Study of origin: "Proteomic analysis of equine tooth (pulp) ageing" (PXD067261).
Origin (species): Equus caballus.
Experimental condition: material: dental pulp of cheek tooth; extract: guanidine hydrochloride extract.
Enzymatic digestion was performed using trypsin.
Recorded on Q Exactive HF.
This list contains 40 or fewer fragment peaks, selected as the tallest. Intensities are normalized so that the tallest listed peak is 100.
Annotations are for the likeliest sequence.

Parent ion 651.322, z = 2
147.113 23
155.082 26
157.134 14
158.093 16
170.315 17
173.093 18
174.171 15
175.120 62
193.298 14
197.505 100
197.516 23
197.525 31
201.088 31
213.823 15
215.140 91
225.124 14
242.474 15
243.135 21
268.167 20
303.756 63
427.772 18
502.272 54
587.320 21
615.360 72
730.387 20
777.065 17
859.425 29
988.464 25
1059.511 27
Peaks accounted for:
- 158.093: y(1)-NH3+
- 173.093: AE-CO internal
- 175.120: y(1)+
- 201.088: AE internal
- 215.140: a(2)+
- 225.124: b(2)-H2O+
- 243.135: b(2)+
- 502.272: y(4)+
- 615.360: y(5)+
- 730.387: y(6)+
- 859.425: y(7)+
- 988.464: y(8)+
- 1059.511: y(9)+
Assignment: ELAEEDLAQQR (near certain)
Modifications: none; Formula: C53H88N16O22; Monoisotopic mass: 1300.6259 Da; Backbone bonds with an ion: 7 of 10; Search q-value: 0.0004; Protein: Plectin (PLEC, A0A9L0RSR0); Location: 2525-2535; Precursor neutral mass: 1300.629 Da